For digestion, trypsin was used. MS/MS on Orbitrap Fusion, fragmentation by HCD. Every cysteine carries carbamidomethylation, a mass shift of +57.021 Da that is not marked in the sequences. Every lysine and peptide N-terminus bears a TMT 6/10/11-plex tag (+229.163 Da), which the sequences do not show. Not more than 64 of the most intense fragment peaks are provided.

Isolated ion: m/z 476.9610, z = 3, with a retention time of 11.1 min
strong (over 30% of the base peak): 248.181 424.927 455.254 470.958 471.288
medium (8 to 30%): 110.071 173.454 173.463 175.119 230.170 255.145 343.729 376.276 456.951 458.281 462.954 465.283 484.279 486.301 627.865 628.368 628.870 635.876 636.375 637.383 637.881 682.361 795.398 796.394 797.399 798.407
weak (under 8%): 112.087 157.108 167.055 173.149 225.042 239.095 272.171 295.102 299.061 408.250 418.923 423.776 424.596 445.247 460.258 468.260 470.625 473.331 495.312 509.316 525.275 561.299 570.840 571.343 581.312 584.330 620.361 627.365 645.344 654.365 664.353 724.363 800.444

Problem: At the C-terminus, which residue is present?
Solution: The residue is arginine (R).

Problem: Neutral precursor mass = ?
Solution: 1427.861 Da, where the mass equals 3 times (m/z − 1.00728).

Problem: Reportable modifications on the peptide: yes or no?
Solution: No modifications to list.

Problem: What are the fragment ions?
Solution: 112.087 (Imm-R-NH3) | 157.108 (y_1-H2O) | 175.119 (y_1) | 230.170 (whole tag) | 255.145 (y_2-NH3) | 272.171 (y_2) | 343.729 (y_4++) | 408.250 (y_5++) | 458.281 (b_2) | 470.958 (precursor-H2O+++) | 471.288 (precursor-NH3+++) | 486.301 (y_6++) | 570.840 (b_6-NH3++) | 800.444 (b_5)

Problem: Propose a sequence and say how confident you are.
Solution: IDREGKPR
Estimated confidence: firm

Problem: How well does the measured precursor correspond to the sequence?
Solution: The theoretical value, m/z 476.9611, yields a relative error of -0.2 ppm.

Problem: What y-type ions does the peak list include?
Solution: y1, y2, y4, y5 and y6.